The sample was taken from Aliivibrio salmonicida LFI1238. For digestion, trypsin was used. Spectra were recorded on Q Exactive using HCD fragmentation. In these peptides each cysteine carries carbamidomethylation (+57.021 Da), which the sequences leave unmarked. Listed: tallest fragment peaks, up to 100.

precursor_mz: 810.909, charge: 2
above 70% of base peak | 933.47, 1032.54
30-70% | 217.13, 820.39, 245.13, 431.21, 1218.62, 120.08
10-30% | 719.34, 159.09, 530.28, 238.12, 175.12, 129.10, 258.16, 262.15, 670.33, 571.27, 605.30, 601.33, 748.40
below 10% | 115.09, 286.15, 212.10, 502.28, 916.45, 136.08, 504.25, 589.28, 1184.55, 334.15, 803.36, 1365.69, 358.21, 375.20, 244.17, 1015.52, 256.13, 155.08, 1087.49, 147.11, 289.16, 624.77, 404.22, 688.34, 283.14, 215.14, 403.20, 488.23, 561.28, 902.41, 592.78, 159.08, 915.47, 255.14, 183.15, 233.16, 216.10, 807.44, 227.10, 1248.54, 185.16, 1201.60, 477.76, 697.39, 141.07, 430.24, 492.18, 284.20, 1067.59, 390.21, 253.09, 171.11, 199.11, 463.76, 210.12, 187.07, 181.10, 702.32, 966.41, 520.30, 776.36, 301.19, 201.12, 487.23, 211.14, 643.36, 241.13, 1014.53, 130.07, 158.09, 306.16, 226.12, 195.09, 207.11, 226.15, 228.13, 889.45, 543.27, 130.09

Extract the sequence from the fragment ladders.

Precursor record: m/z 810.909 | charge 2+ | neutral mass 1619.803 Da.

From a start of water plus a proton (19.018), the y ions read from the C-terminal end:
y1 175.12: +156.10 = R
y2 289.16: +114.04 = N
y3 390.21: +101.05 = T
y4 504.25: +114.04 = N
y5 605.30: +101.05 = T
y6 719.34: +114.04 = N
y7 820.39: +101.05 = T
y8 933.47: +113.08 = L/I
y9 1032.54: +99.07 = V
y10 1218.62: +186.08 = W
y11 1365.69: +147.07 = F
Delta mass, final y ion to intact peptide (MH+): 255.12 = a gap, left open

b ions read from the N-terminal end; the starting point is a proton (1.007):
b2 159.08: +158.07 = perhaps A + S, or G + T (order unknown)
b3 256.13: +97.05 = P
b4 403.20: +147.07 = F
b5 589.28: +186.08 = W
b6 688.34: +99.06 = V

What the steps support is <158.07>PFWVLTNTNTNR; they leave the rest open. Each L may be isoleucine.

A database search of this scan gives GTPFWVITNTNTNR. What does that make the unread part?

158.07: GT, 158.069 by calculation
The whole peptide comes to 1619.806 Da, against 1619.803 measured.

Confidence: high, 99%
Peak labels: {"y1+": 175.12, "y2+": 289.16, "y3+": 390.21, "y4+": 504.25, "y5+": 605.30, "y6+": 719.34, "y7+": 820.39, "y8+": 933.47, "y9+": 1032.54, "y10+": 1218.62, "y11+": 1365.69, "b2+": 159.08, "b3+": 256.13, "b4+": 403.20, "b5+": 589.28, "b6+": 688.34, "y1-NH3+": 158.09, "y4-NH3+": 487.23, "y6-NH3+": 702.32, "y7-NH3+": 803.36, "y8-H2O+": 915.47, "y8-NH3+": 916.45, "y9-H2O+": 1014.53, "y9-NH3+": 1015.52, "y10-NH3+": 1201.60, "b2-H2O+": 141.07, "b3-H2O+": 238.12, "b5-H2O+": 571.27, "b6-H2O+": 670.33, "a3+": 228.13, "a4+": 375.20, "a5+": 561.28, "internal TP-CO": 171.11, "internal TP-H2O": 181.10, "internal TP": 199.11, "internal IT": 215.14, "internal TN": 216.10, "internal PF-CO": 217.13, "internal PF": 245.13, "internal WV-CO": 258.16, "internal WV": 286.15, "internal FW-CO": 306.16, "internal FW": 334.15, "internal PFW": 431.21, "internal PFWV": 530.28, "internal PFWVI": 643.36, "imm(F)": 120.08, "imm(W)": 159.09}